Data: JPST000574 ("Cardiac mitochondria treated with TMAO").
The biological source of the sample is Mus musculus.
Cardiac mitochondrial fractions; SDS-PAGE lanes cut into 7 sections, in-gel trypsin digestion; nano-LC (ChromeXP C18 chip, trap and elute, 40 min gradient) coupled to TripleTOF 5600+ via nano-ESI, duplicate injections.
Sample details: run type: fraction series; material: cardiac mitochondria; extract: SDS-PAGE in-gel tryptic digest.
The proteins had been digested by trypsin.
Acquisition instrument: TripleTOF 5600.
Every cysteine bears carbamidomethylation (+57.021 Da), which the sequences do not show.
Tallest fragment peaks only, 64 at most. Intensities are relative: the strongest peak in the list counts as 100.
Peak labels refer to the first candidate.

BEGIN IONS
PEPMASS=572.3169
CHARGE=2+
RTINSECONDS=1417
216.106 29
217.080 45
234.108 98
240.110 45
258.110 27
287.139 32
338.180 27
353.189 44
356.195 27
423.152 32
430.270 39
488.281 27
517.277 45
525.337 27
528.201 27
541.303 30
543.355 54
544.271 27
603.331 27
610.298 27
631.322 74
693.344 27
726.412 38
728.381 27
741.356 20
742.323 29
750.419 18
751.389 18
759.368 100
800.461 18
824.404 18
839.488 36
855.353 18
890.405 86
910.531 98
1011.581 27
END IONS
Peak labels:
  234.108 y2 +TN
  726.412 b6
  839.488 b7 +L
  910.531 b8 +A
  1011.581 b9 +T
  217.080 y2-NH3
  356.195 int QQV
Interpretation: KLEQQVLATN (fairly high, 90%)
Chemical formula: C49H86N14O17; Matched intensity: 27%; Cleavages seen: 4 of 9; Protein: Glutaredoxin-like protein C5orf63 homolog (Q9CWB7); Species: Mus musculus; Neutral mass: 1142.619 Da